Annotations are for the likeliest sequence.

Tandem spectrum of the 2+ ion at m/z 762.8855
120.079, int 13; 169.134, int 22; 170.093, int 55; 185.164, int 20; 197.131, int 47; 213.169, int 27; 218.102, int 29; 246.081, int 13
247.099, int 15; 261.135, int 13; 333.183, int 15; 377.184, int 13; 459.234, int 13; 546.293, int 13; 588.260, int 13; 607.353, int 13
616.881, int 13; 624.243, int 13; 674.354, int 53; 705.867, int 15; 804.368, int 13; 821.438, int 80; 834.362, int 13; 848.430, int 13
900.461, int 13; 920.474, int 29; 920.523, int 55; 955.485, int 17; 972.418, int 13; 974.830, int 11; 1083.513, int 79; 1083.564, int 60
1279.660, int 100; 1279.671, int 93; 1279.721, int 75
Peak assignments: immonium F = 120.079, internal PV-CO = 169.134, internal PV = 197.131, a2 = 218.102, b2 = 246.081, y3 = 333.183, y5 = 546.293, b5-NH3 = 588.260, y6 = 674.354, y12^2 = 705.867, y7-NH3 = 804.368, y7 = 821.438, b7-NH3 = 834.362, y8 = 920.474, y9 = 1083.564, y11 = 1279.671
Top hit: NMPVYVFQNVTGR - 99%
PTMs: none
Chemical formula: C68H105N19O19S
Precursor mass error: +0.6 ppm
Explained intensity: 48%
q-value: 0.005
Order not fixed by the main ion series: P3-V4, N9-V10, T11-R13

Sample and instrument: Sample origin: Opisthorchis viverrini. The study characterises the proteome of purified 120k extracellular vesicles secreted by adult Opisthorchis viverrini liver flukes. The vesicles were split by sequential extraction into surface peptides released by trypsin shaving, intravesicular cargo proteins and membrane proteins. Cargo and membrane proteins were each run on a gel and cut into five slices. Conditions of this sample: material: 120k extracellular vesicles from adult worm excretory/secretory products; medium: RPMI 1640 with 1% glucose; extract: intravesicular cargo proteins (sonication release); fraction: gel slice 1. The protein sample was treated with trypsin for digestion. Spectra from TripleTOF 6600.